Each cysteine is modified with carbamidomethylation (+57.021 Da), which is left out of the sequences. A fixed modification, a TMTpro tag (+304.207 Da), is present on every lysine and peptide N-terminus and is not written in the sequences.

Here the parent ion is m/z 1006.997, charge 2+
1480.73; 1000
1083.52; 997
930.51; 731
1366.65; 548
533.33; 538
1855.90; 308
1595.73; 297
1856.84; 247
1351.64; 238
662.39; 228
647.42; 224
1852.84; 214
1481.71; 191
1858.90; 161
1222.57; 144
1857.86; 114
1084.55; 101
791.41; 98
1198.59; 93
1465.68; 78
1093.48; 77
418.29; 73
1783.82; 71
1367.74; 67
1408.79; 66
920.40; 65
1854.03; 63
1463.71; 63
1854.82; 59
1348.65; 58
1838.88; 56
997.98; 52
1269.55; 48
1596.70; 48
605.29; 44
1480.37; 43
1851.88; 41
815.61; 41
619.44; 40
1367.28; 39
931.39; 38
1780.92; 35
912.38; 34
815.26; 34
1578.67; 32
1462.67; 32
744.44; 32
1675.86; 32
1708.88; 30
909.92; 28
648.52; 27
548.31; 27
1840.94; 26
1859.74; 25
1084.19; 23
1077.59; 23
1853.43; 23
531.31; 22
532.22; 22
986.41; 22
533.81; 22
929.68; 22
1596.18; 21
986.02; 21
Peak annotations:
* 548.31 = y4
* 605.29 = y5
* 662.39 = y6
* 791.41 = y7
* 920.40 = y8
* 1083.52 = y9
* 1198.59 = y10
* 1269.55 = y11
* 1366.65 = y12
* 1480.73 = y13
* 1595.73 = y14
* 418.29 = b1
* 533.33 = b2
* 647.42 = b3
* 744.44 = b4
* 815.61 = b5
* 930.51 = b6
* 1093.48 = b7
* 1222.57 = b8
* 1351.64 = b9
* 1408.79 = b10
* 1465.68 = b11
* 1675.86 = b13
* 1838.88 = b14
* 531.31 = y4-NH3
* 1348.65 = y12-H2O
* 1462.67 = y13-H2O
* 1463.71 = y13-NH3
* 1578.67 = y14-NH3
* 912.38 = b6-H2O
* 619.44 = a3
* 997.98 = p-H2O 2+
* 648.52 = b3 iso1
* 931.39 = b6 iso1
* 1481.71 = y13 iso1
Possible identities: {"IDNPADYEEGGPLYR": "99%"}
Modifications: only the fixed ones
Theoretical neutral mass: 2011.9812 Da
Intensity explained: 77%
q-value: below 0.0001
Source protein: SD-repeat containing protein B domain-containing protein (KY5_0206c, A0A291Q152)
Location: 670-684
Organism: Streptomyces formicae
Precursor neutral mass: 2011.979 Da
Order not shown by the fragments: P12-L13

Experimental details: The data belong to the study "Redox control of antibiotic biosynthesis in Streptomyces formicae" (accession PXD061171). The analysed material came from Streptomyces formicae. Experimental condition: material: whole-cell biomass; medium: SFM agar; time: 5 days growth. The enzyme used for digestion was trypsin. Instrument = Orbitrap Eclipse; fragmentation = CID. Expect fragment mass errors of up to 0.5 m/z.